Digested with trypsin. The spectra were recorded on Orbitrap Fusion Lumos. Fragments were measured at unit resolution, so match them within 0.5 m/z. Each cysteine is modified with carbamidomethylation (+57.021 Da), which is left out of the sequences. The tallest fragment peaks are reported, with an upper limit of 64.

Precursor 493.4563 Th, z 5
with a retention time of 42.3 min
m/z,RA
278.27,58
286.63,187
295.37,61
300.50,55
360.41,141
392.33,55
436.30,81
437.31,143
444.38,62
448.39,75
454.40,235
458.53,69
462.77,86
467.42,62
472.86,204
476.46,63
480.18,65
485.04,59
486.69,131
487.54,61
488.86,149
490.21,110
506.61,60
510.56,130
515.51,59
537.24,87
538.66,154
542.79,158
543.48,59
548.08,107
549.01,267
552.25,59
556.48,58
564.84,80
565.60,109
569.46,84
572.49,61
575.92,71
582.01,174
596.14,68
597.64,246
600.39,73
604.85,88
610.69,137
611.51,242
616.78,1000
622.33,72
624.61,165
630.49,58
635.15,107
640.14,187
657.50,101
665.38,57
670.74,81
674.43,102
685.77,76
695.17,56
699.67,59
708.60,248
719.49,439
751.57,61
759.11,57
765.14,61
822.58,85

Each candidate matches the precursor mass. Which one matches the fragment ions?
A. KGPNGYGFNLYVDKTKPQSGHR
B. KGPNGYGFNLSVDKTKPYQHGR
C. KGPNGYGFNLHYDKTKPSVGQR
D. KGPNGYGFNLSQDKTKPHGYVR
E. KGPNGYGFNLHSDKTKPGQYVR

E: KGPNGYGFNLHSDKTKPGQYVR. For the b and y ions, the match counts are 11 for A, 12 for B, 15 for C, 16 for D and 20 for E.

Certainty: very strong, 99%
Marked peaks: y3 = 437.31, y5 = 622.33, y6 = 719.49, y6^2 = 360.41, y11^2 = 640.14, y12^2 = 708.60, y13^2 = 765.14, y16^3 = 616.78, b5 = 454.40, b7 = 674.43, b5-18 = 436.30, b6-17 = 600.39, prec-18^5 = 490.21